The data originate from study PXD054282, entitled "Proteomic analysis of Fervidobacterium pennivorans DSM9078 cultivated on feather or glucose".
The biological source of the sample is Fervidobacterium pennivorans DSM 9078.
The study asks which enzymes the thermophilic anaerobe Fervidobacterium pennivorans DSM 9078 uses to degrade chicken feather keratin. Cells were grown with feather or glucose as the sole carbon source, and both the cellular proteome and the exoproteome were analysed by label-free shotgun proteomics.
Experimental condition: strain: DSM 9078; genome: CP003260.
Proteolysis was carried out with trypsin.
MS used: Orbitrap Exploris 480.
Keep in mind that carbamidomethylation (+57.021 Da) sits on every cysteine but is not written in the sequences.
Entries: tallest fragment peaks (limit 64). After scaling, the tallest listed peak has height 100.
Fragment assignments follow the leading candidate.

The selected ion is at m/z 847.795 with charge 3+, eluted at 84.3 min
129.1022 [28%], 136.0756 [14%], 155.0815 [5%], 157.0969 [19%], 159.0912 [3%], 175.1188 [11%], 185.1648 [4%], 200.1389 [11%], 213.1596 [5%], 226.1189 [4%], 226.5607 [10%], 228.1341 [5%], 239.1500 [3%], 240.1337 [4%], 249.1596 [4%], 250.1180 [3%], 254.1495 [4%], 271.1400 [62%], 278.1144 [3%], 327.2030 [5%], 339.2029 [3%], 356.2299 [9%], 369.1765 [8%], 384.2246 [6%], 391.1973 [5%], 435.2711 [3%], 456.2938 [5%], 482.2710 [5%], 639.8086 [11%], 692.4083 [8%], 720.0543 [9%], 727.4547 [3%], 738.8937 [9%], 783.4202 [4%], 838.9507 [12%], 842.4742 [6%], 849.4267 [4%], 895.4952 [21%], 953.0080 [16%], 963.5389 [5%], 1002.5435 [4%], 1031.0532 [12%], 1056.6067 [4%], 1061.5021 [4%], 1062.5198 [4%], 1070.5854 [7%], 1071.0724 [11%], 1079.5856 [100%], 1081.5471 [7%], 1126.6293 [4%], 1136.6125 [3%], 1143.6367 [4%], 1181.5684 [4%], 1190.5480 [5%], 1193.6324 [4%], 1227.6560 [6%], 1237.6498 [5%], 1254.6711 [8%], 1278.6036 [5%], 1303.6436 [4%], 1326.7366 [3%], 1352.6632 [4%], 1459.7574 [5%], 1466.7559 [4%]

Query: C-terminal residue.
Arginine [R].

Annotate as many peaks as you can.
- y1 +R, 175.1188
- y3 +FI, 435.2711
- y5 +KE, 692.4083
- y7 +RD, 963.5389
- y7++, 482.2710
- y12++, 738.8937
- y14++ +SI, 838.9507
- y15++ +I, 895.4952
- y16++ +D, 953.0080
- y17++ +V, 1002.5435
- y18++ +G, 1031.0532
- y19++ +P, 1079.5856
- b2 +GV, 157.0969
- b3 +N, 271.1400
- b4 +L, 384.2246
- y12-NH3, 1459.7574
- y19-NH3++, 1071.0724
- a2, 129.1022
- a4, 356.2299
- internal PG, 155.0815
- internal NL-CO, 200.1389
- internal NL, 228.1341
- internal PGV, 254.1495
- internal VNL, 327.2030
- internal PGVD, 369.1765

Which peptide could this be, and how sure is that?
GVNLPGVDISIPSITDRDKEFIR
Match confidence: almost certain, 99%

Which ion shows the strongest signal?
Identity of m/z 1079.5856: y19++ - the last 19 residues (PGVDISIPSITDRDKEFIR), charge 2+.

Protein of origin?
Pyruvate kinase (Ferpe_1273, H9UCW0), residues 157 to 179.

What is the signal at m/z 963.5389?
m/z 963.5389: y7, the last 7 residues (RDKEFIR), charge 1+.

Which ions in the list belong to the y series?
y1, y3, y5, y7, y12, y14, y15, y16, y17, y18 and y19.